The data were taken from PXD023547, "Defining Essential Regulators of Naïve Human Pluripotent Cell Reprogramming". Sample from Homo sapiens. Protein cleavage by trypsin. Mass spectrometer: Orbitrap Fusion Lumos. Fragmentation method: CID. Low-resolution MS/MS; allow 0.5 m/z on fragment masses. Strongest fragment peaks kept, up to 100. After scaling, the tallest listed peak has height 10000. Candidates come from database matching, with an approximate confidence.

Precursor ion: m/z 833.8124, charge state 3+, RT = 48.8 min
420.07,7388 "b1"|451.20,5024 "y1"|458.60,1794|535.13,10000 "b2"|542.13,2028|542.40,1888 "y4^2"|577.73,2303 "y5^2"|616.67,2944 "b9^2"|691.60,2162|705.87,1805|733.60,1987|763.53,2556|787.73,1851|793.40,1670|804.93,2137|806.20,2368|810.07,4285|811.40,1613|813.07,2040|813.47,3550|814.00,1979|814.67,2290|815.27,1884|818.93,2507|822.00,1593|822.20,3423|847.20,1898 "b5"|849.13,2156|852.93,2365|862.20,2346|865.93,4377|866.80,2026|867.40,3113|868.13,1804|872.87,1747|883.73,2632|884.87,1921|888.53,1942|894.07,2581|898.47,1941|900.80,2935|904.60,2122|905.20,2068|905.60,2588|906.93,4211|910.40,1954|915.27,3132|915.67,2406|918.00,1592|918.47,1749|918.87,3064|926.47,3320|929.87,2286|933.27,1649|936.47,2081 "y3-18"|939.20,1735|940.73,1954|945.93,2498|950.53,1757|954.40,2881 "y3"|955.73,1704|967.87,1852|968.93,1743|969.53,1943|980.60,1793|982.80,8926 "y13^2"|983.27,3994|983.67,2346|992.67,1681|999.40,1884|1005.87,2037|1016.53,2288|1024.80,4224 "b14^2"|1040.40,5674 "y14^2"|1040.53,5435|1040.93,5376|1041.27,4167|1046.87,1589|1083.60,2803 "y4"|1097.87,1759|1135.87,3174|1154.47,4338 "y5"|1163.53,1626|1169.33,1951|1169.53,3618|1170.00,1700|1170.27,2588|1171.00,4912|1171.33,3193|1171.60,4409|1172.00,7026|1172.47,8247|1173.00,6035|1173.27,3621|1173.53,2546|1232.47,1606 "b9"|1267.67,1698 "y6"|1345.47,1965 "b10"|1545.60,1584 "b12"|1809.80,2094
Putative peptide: [TMTpro]-DDPSQSANLLAEAK[TMTpro]K[TMTpro] - 0.99
Intensity explained: 24% | Cleavages seen: 8 of 14 | Protein: Immunoglobulin G-binding protein A (spa, P38507) | Taxon: Staphylococcus aureus | Neutral mass: 2498.415 Da